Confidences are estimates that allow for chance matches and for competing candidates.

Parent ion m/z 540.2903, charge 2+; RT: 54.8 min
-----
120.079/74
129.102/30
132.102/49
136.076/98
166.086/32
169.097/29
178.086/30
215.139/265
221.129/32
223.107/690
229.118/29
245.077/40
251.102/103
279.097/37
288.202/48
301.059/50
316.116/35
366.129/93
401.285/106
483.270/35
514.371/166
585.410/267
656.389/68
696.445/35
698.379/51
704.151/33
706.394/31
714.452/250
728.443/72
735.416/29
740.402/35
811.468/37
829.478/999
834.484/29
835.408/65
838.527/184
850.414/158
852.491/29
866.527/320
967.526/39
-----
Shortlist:
1. SYDEAILRL (0.99)
Monoisotopic mass: 1078.5659 Da
Precursor mass error: +0.2 ppm
Explained intensity: 64%
Bonds covered: 7 of 8
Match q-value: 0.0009
Protein: Butyrophilin subfamily 2 member A2 (BTN2A2, Q8WVV5)
Protein positions: 136-144
Protein's organism: Homo sapiens
Residues the ladder does not order: S1-Y2
Fragment annotation:
-----
120.079/74 "n/a"
129.102/30 "n/a"
132.102/49 "y1"
136.076/98 "imm(Y)"
166.086/32 "n/a"
169.097/29 "n/a"
178.086/30 "n/a"
215.139/265 "n/a"
221.129/32 "n/a"
223.107/690 "a2"
229.118/29 "n/a"
245.077/40 "int DE"
251.102/103 "b2"
279.097/37 "int YD"
288.202/48 "y2"
301.059/50 "n/a"
316.116/35 "int DEA"
366.129/93 "b3"
401.285/106 "y3"
483.270/35 "n/a"
514.371/166 "y4"
585.410/267 "y5"
656.389/68 "n/a"
696.445/35 "y6-H2O"
698.379/51 "n/a"
704.151/33 "n/a"
706.394/31 "n/a"
714.452/250 "y6"
728.443/72 "n/a"
735.416/29 "n/a"
740.402/35 "n/a"
811.468/37 "y7-H2O"
829.478/999 "y7"
834.484/29 "n/a"
835.408/65 "n/a"
838.527/184 "n/a"
850.414/158 "n/a"
852.491/29 "n/a"
866.527/320 "n/a"
967.526/39 "n/a"
-----

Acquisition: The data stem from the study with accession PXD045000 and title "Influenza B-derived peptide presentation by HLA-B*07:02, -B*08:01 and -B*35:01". Sampled organism(s): Homo sapiens. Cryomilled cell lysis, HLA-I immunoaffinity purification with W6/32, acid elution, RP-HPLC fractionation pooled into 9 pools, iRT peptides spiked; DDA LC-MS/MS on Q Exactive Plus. Conditions of this sample: strain: C1R.B*07:02; material: B-lymphoblastoid cells; genotype: transfected with HLA-B*07:02; treatment: uninfected; extract: HLA class I peptides immunopurified with W6/32 antibody; fraction: pool 5. Proteolytic digestion was not part of the sample preparation.